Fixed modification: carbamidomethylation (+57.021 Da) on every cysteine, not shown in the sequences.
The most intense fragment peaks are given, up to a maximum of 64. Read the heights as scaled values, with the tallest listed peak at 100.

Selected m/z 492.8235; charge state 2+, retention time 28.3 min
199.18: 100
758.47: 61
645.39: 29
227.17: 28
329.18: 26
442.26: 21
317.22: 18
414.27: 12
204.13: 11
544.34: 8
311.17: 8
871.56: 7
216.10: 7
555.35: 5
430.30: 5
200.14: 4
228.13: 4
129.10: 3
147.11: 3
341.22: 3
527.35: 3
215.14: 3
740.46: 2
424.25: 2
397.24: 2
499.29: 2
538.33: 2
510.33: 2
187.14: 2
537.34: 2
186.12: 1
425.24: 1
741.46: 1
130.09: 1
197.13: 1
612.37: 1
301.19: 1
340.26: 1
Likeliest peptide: LIITNILGK
P(correct): 0.90
Precursor error: -5.5 ppm | Intensity explained: 94% | Observed mass: 983.632 Da
Fragment annotation:
y1 +K: 147.11
y2 +G: 204.13
y3 +L: 317.22
y4 +I: 430.30
y5 +N: 544.34
y6 +T: 645.39
y7 +I: 758.47
y8 +I: 871.56
b2 +LI: 227.17
b3 +I: 340.26
b5 +TN: 555.35
y1-H2O: 129.10
y1-NH3: 130.09
y2-H2O: 186.12
y7-H2O: 740.46
b5-H2O: 537.34
b5-NH3: 538.33
a2: 199.18
a5: 527.35
int IT-CO: 187.14
int IT-H2O: 197.13
int NI-CO: 200.14
int IT: 215.14
int TN: 216.10
int NI: 228.13
int ITN-H2O: 311.17
int ITN: 329.18
int NIL: 341.22
int IITN: 442.26

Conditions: enzyme=trypsin. The spectra were recorded on Orbitrap Exploris 480.